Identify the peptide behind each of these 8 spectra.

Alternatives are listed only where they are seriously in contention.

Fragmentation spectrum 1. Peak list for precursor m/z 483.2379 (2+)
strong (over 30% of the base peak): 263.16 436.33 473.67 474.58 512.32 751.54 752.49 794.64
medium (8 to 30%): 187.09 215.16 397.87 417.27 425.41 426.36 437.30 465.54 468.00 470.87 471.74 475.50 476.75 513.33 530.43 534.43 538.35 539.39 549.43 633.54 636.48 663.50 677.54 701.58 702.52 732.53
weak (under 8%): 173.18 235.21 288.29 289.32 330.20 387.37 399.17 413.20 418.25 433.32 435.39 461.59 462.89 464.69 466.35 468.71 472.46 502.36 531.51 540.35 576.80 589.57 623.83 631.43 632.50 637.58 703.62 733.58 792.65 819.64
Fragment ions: 436.33 -> y3 | 549.43 -> y4 | 636.48 -> y5 | 751.54 -> y6 | 215.16 -> b2 | 330.20 -> b3 | 417.27 -> b4 | 530.43 -> b5 | 677.54 -> b6 | 399.17 -> b4-18 | 512.32 -> b5-18 | 502.36 -> a5 | 474.58 -> precursor-18^2 | 437.30 -> y3 13C | 513.33 -> b5-18 13C | 531.51 -> b5 13C | 637.58 -> y5 13C | 752.49 -> y6 13C
Candidates, best first:
- DVDSIFNR (prob. 99%)
Calculated monoisotopic mass: 964.4614 Da

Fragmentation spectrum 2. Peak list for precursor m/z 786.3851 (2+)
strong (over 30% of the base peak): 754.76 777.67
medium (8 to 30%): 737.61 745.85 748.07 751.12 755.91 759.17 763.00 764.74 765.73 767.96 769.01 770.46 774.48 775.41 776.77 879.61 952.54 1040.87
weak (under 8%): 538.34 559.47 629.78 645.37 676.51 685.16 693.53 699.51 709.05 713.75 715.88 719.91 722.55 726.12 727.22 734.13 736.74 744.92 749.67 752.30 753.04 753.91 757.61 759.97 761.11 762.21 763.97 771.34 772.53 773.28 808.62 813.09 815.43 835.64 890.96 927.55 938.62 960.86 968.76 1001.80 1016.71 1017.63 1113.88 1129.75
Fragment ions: 737.61 -> y6 | 808.62 -> y7 | 879.61 -> y8 | 1129.75 -> y10 | 693.53 -> b8 | 764.74 -> b9 | 835.64 -> b10 | 1017.63 -> b12-17 | 777.67 -> precursor-18^2
Candidates, best first:
- VGGTGALHAAAQESM(+15.99)R (prob. 99%)
Calculated monoisotopic mass: 1570.7522 Da

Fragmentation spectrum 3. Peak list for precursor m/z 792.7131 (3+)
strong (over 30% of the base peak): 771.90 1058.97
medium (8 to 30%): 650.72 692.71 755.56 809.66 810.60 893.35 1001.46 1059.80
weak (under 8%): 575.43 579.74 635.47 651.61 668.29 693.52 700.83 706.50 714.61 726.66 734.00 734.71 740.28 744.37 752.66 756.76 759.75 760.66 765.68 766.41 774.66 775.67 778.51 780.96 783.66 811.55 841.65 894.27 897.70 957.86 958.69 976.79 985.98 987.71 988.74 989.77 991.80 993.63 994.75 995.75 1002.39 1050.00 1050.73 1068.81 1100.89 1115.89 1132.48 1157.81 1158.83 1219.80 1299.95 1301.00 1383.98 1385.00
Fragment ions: 809.66 -> y7 | 994.75 -> y9 | 1157.81 -> y10 | 1383.98 -> y12 | 692.71 -> y12^2 | 893.35 -> y15^2 | 1001.46 -> y17^2 | 1058.97 -> y18^2 | 778.51 -> b6 | 993.63 -> b8 | 1219.80 -> b10 | 810.60 -> y7 13C | 995.75 -> y9 13C | 1158.83 -> y10 13C | 1385.00 -> y12 13C
Candidates, best first:
- LM(+15.99)DSEWSKPEYGKPFVFGDK (prob. 99%)
Calculated monoisotopic mass: 2375.1144 Da

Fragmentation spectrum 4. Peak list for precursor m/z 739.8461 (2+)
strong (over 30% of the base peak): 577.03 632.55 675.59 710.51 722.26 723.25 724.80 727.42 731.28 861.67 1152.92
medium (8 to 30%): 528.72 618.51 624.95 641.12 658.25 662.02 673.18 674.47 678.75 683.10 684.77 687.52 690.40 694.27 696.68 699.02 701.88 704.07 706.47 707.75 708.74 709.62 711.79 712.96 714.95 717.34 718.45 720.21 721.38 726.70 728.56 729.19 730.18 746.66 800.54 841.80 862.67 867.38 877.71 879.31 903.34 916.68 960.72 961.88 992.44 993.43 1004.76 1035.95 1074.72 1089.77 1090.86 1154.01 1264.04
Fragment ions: 675.59 -> y6 | 746.66 -> y7 | 861.67 -> y8 | 960.72 -> y9 | 1089.77 -> y10 | 1074.72 -> b11 | 618.51 -> b6 or y5 | 731.28 -> precursor-18^2 | 862.67 -> y8 13C | 961.88 -> y9 13C | 1090.86 -> y10 13C
Candidates, best first:
- FGGQEVDAGNVETR (prob. 99%)
Calculated monoisotopic mass: 1477.6797 Da

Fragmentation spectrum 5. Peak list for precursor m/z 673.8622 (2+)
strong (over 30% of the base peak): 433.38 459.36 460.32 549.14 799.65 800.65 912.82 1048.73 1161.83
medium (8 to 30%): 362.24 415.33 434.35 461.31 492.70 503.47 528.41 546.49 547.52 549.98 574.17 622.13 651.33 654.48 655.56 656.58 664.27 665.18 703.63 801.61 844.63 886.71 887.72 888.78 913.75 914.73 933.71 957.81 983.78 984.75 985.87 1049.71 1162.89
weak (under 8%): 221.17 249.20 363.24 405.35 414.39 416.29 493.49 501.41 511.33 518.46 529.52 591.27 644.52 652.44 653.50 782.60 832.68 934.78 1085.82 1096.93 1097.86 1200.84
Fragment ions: 503.47 -> y4 | 703.63 -> y6 | 832.68 -> y7 | 933.71 -> y8 | 1048.73 -> y9 | 1161.83 -> y10 | 414.39 -> b4 | 644.52 -> b6 | 844.63 -> b8 | 957.81 -> b9 | 1085.82 -> b10 | 1200.84 -> b11 | 665.18 -> precursor-18^2 | 934.78 -> y8 13C | 1049.71 -> y9 13C | 1162.89 -> y10 13C
Candidates, best first:
- GKLDTESLLQDK (prob. 90%)
Calculated monoisotopic mass: 1345.7089 Da

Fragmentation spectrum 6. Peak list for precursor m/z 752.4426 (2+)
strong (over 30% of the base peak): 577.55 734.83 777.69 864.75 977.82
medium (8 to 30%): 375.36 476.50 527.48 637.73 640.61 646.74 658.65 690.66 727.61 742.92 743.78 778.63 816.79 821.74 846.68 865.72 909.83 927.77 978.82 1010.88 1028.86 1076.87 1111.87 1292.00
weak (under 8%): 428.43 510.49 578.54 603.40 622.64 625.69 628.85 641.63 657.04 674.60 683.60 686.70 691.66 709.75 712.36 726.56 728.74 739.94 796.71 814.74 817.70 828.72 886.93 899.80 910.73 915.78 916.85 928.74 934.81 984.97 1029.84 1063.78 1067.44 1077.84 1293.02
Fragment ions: 375.36 -> y3 | 476.50 -> y4 | 577.55 -> y5 | 690.66 -> y6 | 777.69 -> y7 | 864.75 -> y8 | 977.82 -> y9 | 1076.87 -> y10 | 1292.00 -> y12 | 646.74 -> y12^2 | 428.43 -> b4 | 527.48 -> b5 | 640.61 -> b6 | 727.61 -> b7 | 814.74 -> b8 | 927.77 -> b9 | 1028.86 -> b10 | 846.68 -> y8-18 | 637.73 -> y12-18^2 | 510.49 -> b5-17 | 622.64 -> b6-18 | 709.75 -> b7-18 | 796.71 -> b8-18 | 909.83 -> b9-18 | 1010.88 -> b10-18 | 1111.87 -> b11-18 | 899.80 -> a9 | 743.78 -> precursor-18^2 | 578.54 -> y5 13C | 641.63 -> b6 13C | 691.66 -> y6 13C | 728.74 -> b7 13C | 778.63 -> y7 13C | 865.72 -> y8 13C | 928.74 -> b9 13C | 978.82 -> y9 13C | 1029.84 -> b10 13C | 1077.84 -> y10 13C | 1293.02 -> y12 13C
Candidates, best first:
- LVSQVISSLTTSLR (prob. 99%)
Calculated monoisotopic mass: 1502.8668 Da

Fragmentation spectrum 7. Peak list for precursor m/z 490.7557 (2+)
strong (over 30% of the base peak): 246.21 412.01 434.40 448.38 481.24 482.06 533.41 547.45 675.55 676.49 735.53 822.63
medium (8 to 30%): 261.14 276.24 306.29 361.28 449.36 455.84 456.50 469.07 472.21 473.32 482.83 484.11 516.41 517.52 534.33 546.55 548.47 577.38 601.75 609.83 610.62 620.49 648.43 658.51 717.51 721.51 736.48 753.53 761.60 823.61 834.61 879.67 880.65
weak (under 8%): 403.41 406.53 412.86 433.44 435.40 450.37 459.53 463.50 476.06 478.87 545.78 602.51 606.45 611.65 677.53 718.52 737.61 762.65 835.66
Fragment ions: 246.21 -> y2 | 361.28 -> y3 | 448.38 -> y4 | 547.45 -> y5 | 675.55 -> y6 | 822.63 -> y7 | 412.01 -> y7^2 | 879.67 -> y8 | 306.29 -> b3 | 434.40 -> b4 | 533.41 -> b5 | 620.49 -> b6 | 735.53 -> b7 | 834.61 -> b8 | 658.51 -> y6-17 | 516.41 -> b5-17 | 717.51 -> b7-18 | 482.06 -> precursor-18^2 | 435.40 -> b4 13C | 449.36 -> y4 13C | 534.33 -> b5 13C | 548.47 -> y5 13C | 676.49 -> y6 13C | 736.48 -> b7 13C | 823.61 -> y7 13C | 835.66 -> b8 13C | 880.65 -> y8 13C
Candidates, best first:
- TGFQVSDVK (prob. 99%)
Calculated monoisotopic mass: 979.4975 Da

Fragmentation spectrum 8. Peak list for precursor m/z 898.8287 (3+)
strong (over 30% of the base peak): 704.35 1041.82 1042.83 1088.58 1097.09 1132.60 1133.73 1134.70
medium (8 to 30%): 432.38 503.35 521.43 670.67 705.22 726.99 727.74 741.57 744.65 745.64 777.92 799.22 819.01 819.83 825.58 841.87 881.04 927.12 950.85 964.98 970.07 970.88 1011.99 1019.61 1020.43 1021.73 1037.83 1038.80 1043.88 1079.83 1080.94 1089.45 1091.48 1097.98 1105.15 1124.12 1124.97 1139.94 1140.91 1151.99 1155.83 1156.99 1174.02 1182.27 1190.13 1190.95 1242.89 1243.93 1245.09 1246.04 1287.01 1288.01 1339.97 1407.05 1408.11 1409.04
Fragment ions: 744.65 -> y8 | 1041.82 -> y11 | 1155.83 -> y12 | 1242.89 -> y13 | 1097.09 -> y22^2 | 1132.60 -> y23^2 | 1246.04 -> y25^2 | 432.38 -> b4 | 503.35 -> b5 | 1339.97 -> b13 | 670.67 -> b13^2 | 1011.99 -> b20^2 | 1190.13 -> b24^2 | 1042.83 -> y11 13C | 1156.99 -> y12 13C | 1243.93 -> y13 13C
Candidates, best first:
- GFQVAPAELEALLISNPSIADAAVVAK (prob. 90%)
Calculated monoisotopic mass: 2693.4640 Da

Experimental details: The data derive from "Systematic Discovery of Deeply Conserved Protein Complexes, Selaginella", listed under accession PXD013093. The sample originates from Selaginella moellendorffii. The enzyme used for digestion was trypsin. Recorded on Orbitrap Fusion Lumos. Low-resolution MS/MS; allow 0.5 m/z on fragment masses.